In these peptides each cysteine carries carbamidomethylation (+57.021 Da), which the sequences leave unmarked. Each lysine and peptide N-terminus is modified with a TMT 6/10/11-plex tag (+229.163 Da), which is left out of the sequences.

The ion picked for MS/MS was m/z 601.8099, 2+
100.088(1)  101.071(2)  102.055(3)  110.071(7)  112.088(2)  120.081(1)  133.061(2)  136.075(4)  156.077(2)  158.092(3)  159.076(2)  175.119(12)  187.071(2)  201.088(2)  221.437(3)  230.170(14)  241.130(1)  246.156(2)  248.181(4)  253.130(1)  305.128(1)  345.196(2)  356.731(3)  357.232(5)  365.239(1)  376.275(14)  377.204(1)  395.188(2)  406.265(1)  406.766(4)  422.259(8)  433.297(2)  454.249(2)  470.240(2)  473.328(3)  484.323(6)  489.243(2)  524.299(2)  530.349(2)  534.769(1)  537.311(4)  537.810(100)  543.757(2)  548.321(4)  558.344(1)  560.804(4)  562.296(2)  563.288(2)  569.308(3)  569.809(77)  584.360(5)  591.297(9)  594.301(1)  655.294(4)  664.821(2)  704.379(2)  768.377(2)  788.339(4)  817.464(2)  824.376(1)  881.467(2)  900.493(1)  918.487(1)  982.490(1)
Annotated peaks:
175.119	y1 +R
548.321	y4 +LLM[Oxidation]
377.204	b1 +M[Oxidation]
655.294	b3 +YD
768.377	b4 +L
881.467	b5 +L
158.092	y1-17
305.128	y2-17
484.323	y4-64
591.297	b3-64
704.379	b4-64
817.464	b5-64
569.809	parent-64(2+)
112.088	imm. R-17
136.075	imm. Y
230.170	cleaved tag
Peptide call: M[Oxidation]YDLLM[Oxidation]R
ID confidence: 90%
Mods: oxidation on M1 and oxidation on M6
Formula: C49[13C]4H88N11[15N]O15S2
Precursor mass error: +1.2 ppm
Share of listed intensity explained: 39%
Measured neutral mass: 1201.605 Da
Stretches of unproven order: Y2-D3

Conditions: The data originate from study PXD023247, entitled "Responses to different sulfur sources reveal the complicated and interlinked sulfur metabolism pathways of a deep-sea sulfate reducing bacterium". Sampled organism(s): Oceanidesulfovibrio marinus. Recorded for this sample: run type: fraction series; strain: CS1; material: cells. Digestion enzyme: trypsin. The spectra come from Q Exactive Plus, and fragmentation was by HCD.